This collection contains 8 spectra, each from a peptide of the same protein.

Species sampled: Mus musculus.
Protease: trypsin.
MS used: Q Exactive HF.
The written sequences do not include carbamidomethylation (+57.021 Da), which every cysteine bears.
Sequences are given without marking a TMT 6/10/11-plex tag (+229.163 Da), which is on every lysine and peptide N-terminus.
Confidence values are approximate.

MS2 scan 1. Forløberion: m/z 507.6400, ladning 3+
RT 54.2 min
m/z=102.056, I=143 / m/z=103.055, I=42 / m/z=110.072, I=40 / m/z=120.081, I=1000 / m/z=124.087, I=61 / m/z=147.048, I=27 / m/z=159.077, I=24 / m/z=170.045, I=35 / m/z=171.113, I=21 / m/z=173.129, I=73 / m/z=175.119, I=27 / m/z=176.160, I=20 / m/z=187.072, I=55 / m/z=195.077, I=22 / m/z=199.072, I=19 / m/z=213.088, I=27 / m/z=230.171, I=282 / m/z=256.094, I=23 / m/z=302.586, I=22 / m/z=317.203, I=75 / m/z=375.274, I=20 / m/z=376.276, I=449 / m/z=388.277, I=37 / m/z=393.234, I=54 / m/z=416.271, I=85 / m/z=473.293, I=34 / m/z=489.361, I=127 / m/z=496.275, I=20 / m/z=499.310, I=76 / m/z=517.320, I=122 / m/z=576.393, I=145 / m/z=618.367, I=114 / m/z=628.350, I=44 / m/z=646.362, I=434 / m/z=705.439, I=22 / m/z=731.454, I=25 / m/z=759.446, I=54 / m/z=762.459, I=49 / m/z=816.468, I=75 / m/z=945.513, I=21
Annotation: y1 (376.276) | y2 (489.361) | y3 (576.393) | y4 (705.439) | y5 (762.459) | b1 (317.203) | b2 (416.271) | b3 (517.320) | b4 (646.362) | b5 (759.446) | b6 (816.468) | b7 (945.513) | b3-H2O (499.310) | b4-H2O (628.350) | a2 (388.277) | a4 (618.367) | a5 (731.454) | int. GE-CO (159.077) | int. LG (171.113) | int. GE (187.072) | immonium E (102.056) | tag ion (230.171)
Peptide candidates:
  SVTELGESLK - confident

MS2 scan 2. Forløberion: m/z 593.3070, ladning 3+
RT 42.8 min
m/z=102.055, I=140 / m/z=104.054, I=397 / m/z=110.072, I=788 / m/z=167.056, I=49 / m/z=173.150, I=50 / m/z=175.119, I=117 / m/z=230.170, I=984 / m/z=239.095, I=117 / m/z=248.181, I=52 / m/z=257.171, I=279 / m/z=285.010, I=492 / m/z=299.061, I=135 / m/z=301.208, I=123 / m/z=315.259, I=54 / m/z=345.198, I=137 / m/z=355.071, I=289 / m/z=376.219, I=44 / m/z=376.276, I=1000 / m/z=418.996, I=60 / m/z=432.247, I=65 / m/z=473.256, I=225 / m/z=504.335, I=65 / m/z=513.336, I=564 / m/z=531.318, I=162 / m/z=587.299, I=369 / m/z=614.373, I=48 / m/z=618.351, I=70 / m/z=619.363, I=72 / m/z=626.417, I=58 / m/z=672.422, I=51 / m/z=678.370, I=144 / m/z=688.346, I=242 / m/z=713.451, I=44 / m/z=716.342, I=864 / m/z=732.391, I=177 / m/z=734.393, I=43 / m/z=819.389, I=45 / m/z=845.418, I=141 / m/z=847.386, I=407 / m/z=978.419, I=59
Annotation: y1 (376.276) | y2 (513.336) | y2(2+) (257.171) | y3 (626.417) | y4 (713.451) | b1 (345.198) | b2 (473.256) | b3 (587.299) | b4 (716.342) | b5 (847.386) | b6 (978.419) | a4 (688.346) | a5 (819.389) | immonium E (102.055) | immonium M (104.054) | immonium H (110.072) | tag ion (230.170)
Peptide candidates:
  DQNEMMSSLHK - confident
Probably co-isolated: AMVSNAQLDNEK [z=3] - b2 (432.247) | b3 (531.318) | b4 (618.351) | y3 (619.363) | b5 (732.391) | y4 (734.393)

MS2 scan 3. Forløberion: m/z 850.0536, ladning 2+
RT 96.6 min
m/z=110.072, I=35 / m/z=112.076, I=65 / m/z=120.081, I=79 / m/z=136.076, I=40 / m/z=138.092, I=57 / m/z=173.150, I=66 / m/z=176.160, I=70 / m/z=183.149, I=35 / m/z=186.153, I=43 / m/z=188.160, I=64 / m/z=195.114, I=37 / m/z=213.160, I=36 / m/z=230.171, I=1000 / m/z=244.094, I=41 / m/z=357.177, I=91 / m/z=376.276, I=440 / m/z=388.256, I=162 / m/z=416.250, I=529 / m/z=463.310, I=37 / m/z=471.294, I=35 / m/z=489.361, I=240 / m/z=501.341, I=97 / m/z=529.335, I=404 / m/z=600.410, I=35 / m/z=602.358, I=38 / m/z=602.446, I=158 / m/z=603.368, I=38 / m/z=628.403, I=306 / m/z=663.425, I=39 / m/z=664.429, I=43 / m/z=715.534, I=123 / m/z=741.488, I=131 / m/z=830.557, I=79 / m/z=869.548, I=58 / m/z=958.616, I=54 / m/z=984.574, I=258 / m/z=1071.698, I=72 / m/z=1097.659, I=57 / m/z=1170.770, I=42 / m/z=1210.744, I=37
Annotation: y1 (376.276) | y2 (489.361) | y3 (602.446) | y4 (715.534) | y5 (830.557) | y6 (958.616) | y7 (1071.698) | y8 (1170.770) | b1 (416.250) | b2 (529.335) | b3 (628.403) | b4 (741.488) | b5 (869.548) | b6 (984.574) | b7 (1097.659) | b8 (1210.744) | y6-NH3(2+) (471.294) | a1 (388.256) | a2 (501.341) | a3 (600.410) | int. IV (213.160) | int. QD (244.094) | int. LQD (357.177) | tag ion (230.171)
Peptide candidates:
  WIVLQDILLK - confident

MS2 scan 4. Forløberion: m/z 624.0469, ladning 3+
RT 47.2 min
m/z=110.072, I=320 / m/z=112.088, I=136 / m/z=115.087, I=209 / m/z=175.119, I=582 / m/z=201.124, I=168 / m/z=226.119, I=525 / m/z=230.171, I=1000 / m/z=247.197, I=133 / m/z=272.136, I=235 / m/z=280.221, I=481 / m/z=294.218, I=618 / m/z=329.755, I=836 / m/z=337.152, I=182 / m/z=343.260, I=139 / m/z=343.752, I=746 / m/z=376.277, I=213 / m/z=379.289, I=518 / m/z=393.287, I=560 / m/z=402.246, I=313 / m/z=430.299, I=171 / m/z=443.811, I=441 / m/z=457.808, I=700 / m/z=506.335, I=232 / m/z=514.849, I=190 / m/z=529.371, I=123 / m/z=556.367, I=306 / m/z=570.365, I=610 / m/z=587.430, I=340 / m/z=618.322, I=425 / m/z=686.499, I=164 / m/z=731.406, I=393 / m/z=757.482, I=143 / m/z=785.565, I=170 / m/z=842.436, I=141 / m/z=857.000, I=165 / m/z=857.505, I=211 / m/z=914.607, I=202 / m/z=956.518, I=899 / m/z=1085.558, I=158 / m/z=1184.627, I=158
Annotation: y1 (175.119) | y3 (402.246) | y5 (618.322) | y6 (731.406) | y8 (956.518) | y9 (1085.558) | y10 (1184.627) | b1 (587.430) | b1(2+) (294.218) | b2 (686.499) | b2(2+) (343.752) | b3 (785.565) | b3(2+) (393.287) | b4 (914.607) | b4(2+) (457.808) | b5(2+) (506.335) | b6(2+) (570.365) | y2-NH3 (272.136) | y7-NH3 (842.436) | int. IS (201.124) | int. PQ (226.119) | immonium R-NH3 (112.088) | tag ion (230.171)
Peptide candidates:
  KVVEPQISELNR - confident

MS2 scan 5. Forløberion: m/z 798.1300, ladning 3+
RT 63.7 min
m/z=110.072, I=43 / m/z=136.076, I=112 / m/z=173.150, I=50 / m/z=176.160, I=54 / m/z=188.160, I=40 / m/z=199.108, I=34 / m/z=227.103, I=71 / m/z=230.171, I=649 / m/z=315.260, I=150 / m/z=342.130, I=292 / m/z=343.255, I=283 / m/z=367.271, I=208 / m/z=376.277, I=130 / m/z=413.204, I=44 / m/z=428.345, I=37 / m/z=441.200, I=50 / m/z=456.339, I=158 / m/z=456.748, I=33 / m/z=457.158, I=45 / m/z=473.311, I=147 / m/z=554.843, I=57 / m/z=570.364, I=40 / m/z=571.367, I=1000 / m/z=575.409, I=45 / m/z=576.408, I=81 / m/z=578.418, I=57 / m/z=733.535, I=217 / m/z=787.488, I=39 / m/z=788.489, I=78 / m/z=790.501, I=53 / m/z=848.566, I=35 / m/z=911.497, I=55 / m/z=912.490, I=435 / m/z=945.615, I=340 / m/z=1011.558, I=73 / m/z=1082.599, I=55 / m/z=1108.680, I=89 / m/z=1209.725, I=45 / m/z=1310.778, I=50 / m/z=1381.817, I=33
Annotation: y1 (376.277) | y2 (733.535) | y2(2+) (367.271) | y3 (848.566) | y4 (945.615) | y4(2+) (473.311) | y5 (1108.680) | y5(2+) (554.843) | y6 (1209.725) | y7 (1310.778) | y8 (1381.817) | y12(2+) (911.497) | b1 (343.255) | b2 (456.339) | b3 (571.367) | b6 (912.490) | b7 (1011.558) | b8 (1082.599) | a1 (315.260) | a2 (428.345) | int. PE-CO (199.108) | int. PE (227.103) | int. DPE (342.130) | int. PEDV (441.200) | int. DPED (457.158) | immonium Y (136.076) | tag ion (230.171)
Peptide candidates:
  LLDPEDVATTYPDKK - confident

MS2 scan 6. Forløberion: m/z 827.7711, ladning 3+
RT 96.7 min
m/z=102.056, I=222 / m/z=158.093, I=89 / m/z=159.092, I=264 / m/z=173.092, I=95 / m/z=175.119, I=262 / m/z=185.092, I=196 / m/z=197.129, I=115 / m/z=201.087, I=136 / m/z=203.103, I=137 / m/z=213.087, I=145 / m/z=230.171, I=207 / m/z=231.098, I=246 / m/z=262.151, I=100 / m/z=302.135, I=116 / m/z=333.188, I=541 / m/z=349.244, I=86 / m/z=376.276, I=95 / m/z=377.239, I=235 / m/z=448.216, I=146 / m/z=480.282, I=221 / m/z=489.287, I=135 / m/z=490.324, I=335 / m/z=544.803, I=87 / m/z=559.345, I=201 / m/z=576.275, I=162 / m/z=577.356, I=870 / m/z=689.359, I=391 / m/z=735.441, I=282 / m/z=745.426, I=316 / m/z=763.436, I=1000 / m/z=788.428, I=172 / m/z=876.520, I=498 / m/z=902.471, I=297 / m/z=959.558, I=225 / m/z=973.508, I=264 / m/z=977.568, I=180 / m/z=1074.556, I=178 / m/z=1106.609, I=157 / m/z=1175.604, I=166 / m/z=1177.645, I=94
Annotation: y1 (175.119) | y2 (262.151) | y3 (333.188) | y4 (448.216) | y5 (576.275) | y6 (689.359) | y7 (788.428) | y8 (902.471) | y9 (973.508) | y10 (1074.556) | y11 (1175.604) | b1 (377.239) | b2 (490.324) | b3 (577.356) | b4 (763.436) | b5 (876.520) | b6 (977.568) | b7 (1106.609) | b8 (1177.645) | y1-NH3 (158.093) | b3-H2O (559.345) | b4-H2O (745.426) | b6-H2O (959.558) | a1 (349.244) | a4 (735.441) | int. TA (173.092) | int. TT-H2O (185.092) | int. EA (201.087) | int. TT (203.103) | int. TE-H2O (213.087) | int. TE (231.098) | int. TEA (302.135) | immonium E (102.056) | immonium W (159.092) | tag ion (230.171)
Peptide candidates:
  FLSWITEAETTANVLQDASR - confident

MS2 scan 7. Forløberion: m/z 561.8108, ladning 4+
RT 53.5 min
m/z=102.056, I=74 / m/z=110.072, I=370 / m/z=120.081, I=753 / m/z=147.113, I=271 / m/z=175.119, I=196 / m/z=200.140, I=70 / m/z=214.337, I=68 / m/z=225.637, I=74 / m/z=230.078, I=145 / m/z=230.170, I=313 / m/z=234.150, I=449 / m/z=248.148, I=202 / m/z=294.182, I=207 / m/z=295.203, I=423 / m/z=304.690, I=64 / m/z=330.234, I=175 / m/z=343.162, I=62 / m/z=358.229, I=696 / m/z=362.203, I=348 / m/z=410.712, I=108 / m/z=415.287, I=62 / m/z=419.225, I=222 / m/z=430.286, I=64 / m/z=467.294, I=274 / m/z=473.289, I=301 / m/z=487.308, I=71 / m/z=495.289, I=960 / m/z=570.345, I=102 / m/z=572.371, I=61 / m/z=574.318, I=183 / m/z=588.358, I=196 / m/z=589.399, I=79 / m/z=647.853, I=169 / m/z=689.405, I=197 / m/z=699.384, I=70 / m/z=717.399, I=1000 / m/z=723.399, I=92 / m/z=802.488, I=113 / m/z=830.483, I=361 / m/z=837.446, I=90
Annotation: y1 (175.119) | y3 (589.399) | y3(2+) (295.203) | y6(2+) (473.289) | y8(2+) (574.318) | y9(2+) (647.853) | b1 (358.229) | b2 (495.289) | b2(2+) (248.148) | b3(2+) (304.690) | b4 (723.399) | b4(2+) (362.203) | b5 (837.446) | b5(2+) (419.225) | y3-NH3 (572.371) | b5-NH3(2+) (410.712) | a1 (330.234) | a2 (467.294) | int. DN (230.078) | int. IDN (343.162) | int. GK (415.287) | immonium H (110.072) | immonium F (120.081) | tag ion (230.170)
Peptide candidates:
  QHIDNLFSDLQDGKR - confident

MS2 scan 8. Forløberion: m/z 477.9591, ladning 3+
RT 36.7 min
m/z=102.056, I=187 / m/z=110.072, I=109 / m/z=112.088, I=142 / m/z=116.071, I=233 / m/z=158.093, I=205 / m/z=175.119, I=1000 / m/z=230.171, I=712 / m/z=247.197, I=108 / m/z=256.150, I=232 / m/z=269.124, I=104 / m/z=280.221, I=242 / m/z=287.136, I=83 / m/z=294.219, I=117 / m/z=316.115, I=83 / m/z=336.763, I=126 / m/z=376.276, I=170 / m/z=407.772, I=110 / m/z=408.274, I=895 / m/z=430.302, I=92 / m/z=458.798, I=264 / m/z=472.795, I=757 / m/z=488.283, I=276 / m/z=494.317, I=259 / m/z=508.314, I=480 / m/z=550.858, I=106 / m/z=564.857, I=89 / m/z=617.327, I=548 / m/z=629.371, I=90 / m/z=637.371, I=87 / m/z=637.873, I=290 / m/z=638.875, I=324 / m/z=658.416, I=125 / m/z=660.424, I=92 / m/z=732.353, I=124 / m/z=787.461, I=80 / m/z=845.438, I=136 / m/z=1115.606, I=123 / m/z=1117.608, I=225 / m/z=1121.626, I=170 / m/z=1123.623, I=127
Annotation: y1 (175.119) | y4 (488.283) | y5 (617.327) | y6 (732.353) | y7 (845.438) | b1(2+) (294.219) | b3(2+) (408.274) | b4(2+) (472.795) | b5(2+) (508.314) | b6(2+) (564.857) | b7(2+) (629.371) | y1-NH3 (158.093) | y2-NH3 (287.136) | int. DEA (316.115) | immonium E (102.056) | immonium R-NH3 (112.088) | tag ion (230.171)
Peptide candidates:
  KIDEALER - confident

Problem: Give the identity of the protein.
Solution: Dystrophin (Dmd, P11531).